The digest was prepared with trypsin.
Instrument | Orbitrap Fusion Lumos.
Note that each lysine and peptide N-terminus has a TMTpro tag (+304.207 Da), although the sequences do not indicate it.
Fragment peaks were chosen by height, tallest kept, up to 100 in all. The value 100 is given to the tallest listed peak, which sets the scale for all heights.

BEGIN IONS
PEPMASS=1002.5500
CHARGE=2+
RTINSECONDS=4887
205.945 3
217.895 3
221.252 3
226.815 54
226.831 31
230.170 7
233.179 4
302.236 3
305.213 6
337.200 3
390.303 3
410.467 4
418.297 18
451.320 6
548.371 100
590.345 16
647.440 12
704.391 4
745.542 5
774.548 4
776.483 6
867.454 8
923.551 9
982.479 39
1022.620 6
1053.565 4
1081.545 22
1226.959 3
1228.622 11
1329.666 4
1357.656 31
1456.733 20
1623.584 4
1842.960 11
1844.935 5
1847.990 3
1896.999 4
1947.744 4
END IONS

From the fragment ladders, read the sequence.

Taking the precursor at m/z 1002.5500 with its charge of 2+, we get a neutral mass of 2003.085 Da.

The y ladder begins at 19.018 (water plus a proton) and is read from the C-terminus:
y1 451.320: +432.302 = K(+304.21)
y2 548.371: +97.051 = P
y3 647.440: +99.069 = V
y4 776.483: +129.043 = E
y5 923.551: +147.068 = F
y6 1022.620: +99.069 = V
Subtract the last y ion from the whole peptide (MH+): 981.47 = a gap that this step does not resolve

b ladder, read from the N-terminal end, beginning with a proton (1.007):
b1 418.297: +417.290 = L/I with the terminal +304.21
b3 590.345: +172.048 = perhaps D + G (order unknown)
b4 704.391: +114.046 = N
b5 867.454: +163.063 = Y
b6 982.479: +115.025 = D
b7 1081.545: +99.066 = V
b8 1228.622: +147.077 = F
b9 1357.656: +129.034 = E
b10 1456.733: +99.077 = V
Spacing between the final b ion and MH+ minus water: 529.35 = perhaps K(+304.21) + P (order unknown)

These singly charged ions give only part of the sequence: L[172.048]NYDVFEVPK. Leu and Ile weigh the same, so both are written L.

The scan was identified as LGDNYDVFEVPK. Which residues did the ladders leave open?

Gap 172.048 -> GD (172.048)
Calculated mass 2003.086 Da; observed 2003.085 Da.

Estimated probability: 0.99
Annotated peaks:
451.32 → y1 +K
548.37 → y2 +P
647.44 → y3 +V
776.48 → y4 +E
923.55 → y5 +F
1022.62 → y6 +V
418.30 → b1 +L
590.35 → b3 +GD
704.39 → b4 +N
867.45 → b5 +Y
982.48 → b6 +D
1081.55 → b7 +V
1228.62 → b8 +F
1357.66 → b9 +E
1456.73 → b10 +V
390.30 → a1
1329.67 → a9
305.21 → tag ion